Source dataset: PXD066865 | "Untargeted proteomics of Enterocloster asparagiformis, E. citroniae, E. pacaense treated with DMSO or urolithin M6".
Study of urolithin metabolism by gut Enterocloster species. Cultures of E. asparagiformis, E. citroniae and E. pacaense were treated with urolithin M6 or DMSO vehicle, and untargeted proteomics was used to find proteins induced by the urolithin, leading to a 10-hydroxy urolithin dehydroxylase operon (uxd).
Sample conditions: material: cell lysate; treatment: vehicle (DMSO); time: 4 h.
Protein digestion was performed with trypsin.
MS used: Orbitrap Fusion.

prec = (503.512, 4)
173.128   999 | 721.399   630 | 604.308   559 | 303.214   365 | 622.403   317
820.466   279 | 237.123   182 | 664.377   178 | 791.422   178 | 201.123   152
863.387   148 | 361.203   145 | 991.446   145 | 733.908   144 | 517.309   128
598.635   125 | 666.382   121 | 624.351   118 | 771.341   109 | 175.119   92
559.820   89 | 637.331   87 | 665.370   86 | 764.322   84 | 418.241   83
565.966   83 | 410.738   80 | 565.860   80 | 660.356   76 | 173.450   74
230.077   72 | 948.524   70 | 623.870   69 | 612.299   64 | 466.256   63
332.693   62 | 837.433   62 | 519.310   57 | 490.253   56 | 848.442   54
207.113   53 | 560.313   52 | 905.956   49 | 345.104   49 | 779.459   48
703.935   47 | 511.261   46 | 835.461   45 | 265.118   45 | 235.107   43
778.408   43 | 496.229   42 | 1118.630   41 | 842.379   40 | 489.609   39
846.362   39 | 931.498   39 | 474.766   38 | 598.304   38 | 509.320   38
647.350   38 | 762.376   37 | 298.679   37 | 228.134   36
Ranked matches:
* TVDNDGYKAVQVGFVDKR 99%
Intensity explained: 66%
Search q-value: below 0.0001
Protein: Large ribosomal subunit protein uL3 (rplC, C0CVI6)
Organism: [Clostridium] asparagiforme
Assignments: a2 at 173.13, y1 at 175.12, b2 at 201.12, internal VQ at 228.13, internal DN at 230.08, y2 at 303.21, y5²⁺ at 332.69, internal DND at 345.10, y6²⁺ at 361.20, y7²⁺ at 410.74, y3 at 418.24, y8-NH3²⁺ at 466.26, y8²⁺ at 474.77, y13³⁺ at 489.61, y4 at 517.31, y10²⁺ at 559.82, y15³⁺ at 565.97, y16³⁺ at 604.31, y11²⁺ at 623.87, y17³⁺ at 637.33, y5-NH3 at 647.35, y5 at 664.38, y6 at 721.40, y13²⁺ at 733.91, y14²⁺ at 791.42, y7 at 820.47, y15²⁺ at 848.44, y16²⁺ at 905.96, y8-NH3 at 931.50, y8 at 948.52, y10 at 1118.63